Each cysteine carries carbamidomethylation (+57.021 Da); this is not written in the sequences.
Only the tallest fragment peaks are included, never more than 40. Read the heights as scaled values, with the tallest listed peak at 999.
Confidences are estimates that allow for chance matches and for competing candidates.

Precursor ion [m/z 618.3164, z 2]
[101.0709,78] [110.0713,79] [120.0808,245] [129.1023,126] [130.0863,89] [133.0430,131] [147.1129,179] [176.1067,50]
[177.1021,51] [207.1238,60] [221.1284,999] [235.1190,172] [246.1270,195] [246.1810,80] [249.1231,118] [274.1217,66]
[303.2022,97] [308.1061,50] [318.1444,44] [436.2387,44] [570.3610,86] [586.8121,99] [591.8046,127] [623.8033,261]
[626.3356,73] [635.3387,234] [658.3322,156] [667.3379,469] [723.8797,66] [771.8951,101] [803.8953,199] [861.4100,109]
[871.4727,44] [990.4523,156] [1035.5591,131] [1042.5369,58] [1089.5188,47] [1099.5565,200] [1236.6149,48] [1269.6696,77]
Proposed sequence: RFDDVLDEVK, 90%
Chemical formula: C54H86N14O19; Cleavages seen: 3 of 9; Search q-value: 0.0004
Peaks accounted for:
[101.0709,78] [unknown] [110.0713,79] [unknown] [120.0808,245] [imm(F)] [129.1023,126] [y1-H2O] [130.0863,89] [y1-NH3] [133.0430,131] [unknown] [147.1129,179] [y1] [176.1067,50] [unknown]
[177.1021,51] [unknown] [207.1238,60] [unknown] [221.1284,999] [unknown] [235.1190,172] [unknown] [246.1270,195] [unknown] [246.1810,80] [y2] [249.1231,118] [unknown] [274.1217,66] [unknown]
[303.2022,97] [unknown] [308.1061,50] [unknown] [318.1444,44] [unknown] [436.2387,44] [unknown] [570.3610,86] [unknown] [586.8121,99] [unknown] [591.8046,127] [unknown] [623.8033,261] [unknown]
[626.3356,73] [unknown] [635.3387,234] [unknown] [658.3322,156] [unknown] [667.3379,469] [unknown] [723.8797,66] [unknown] [771.8951,101] [unknown] [803.8953,199] [unknown] [861.4100,109] [b7]
[871.4727,44] [unknown] [990.4523,156] [b8] [1035.5591,131] [unknown] [1042.5369,58] [unknown] [1089.5188,47] [b9] [1099.5565,200] [unknown] [1236.6149,48] [unknown] [1269.6696,77] [unknown]
Likely also present: TFCIPHGGGGPGM[+15.9949]GPIGVK, charge 3, m/z 618.97; its peaks: b2 (249.1231), y3 (303.2022), y6 (570.3610), y9 (871.4727), y12 (1042.5369), y13 (1099.5565), y14 (1236.6149)

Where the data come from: The protease used was trypsin. Run on Orbitrap Exploris 480, fragmented with HCD.